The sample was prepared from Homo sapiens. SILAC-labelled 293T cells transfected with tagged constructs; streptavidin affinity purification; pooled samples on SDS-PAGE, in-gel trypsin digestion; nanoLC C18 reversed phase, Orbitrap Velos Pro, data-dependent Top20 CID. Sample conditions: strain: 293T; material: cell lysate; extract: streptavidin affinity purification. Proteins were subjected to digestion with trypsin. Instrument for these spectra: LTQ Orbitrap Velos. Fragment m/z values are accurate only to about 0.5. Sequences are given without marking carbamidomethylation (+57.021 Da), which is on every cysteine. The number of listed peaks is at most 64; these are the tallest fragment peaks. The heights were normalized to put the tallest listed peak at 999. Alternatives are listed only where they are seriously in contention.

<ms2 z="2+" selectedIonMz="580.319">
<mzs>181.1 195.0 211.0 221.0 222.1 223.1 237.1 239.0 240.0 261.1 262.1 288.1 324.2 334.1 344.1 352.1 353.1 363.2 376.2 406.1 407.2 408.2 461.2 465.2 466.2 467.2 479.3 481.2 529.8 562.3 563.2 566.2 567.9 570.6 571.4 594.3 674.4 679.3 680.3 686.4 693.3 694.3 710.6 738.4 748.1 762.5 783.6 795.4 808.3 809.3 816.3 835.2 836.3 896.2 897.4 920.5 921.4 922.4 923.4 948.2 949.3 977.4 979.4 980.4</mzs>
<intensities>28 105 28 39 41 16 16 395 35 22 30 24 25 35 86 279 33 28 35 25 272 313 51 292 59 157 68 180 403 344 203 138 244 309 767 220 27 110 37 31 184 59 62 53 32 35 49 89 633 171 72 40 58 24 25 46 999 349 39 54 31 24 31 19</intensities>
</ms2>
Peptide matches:
#1 THIDVIHYR[Label:13C(6)]: 99%
Mods: a heavy SILAC label on R9
Molecular formula: C46[13C]6H80N16O14
Monoisotopic mass: 1158.6241 Da
Explained intensity: 63%
Backbone bonds with an ion: 8 of 8
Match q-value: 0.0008
Source protein: DNA replication licensing factor MCM4 (MCM4, P33991)
Observed mass: 1158.623 Da
Residues the ladder does not order: none
Ion assignments: 181.1 y1, 344.1 y2, 481.2 y3, 594.3 y4, 693.3 y5, 808.3 y6, 921.4 y7, 461.2 y7(2+), 529.8 y8(2+), 239.0 b2, 352.1 b3, 467.2 b4, 566.2 b5, 679.3 b6, 816.3 b7, 979.4 b8, 221.0 b2-18, 334.1 b3-18, 211.0 a2, 324.2 a3, 571.4 parent-18(2+), 353.1 b3 M+1, 680.3 b6 M+1, 694.3 y5 M+1, 809.3 y6 M+1, 922.4 y7 M+1, 980.4 b8 M+1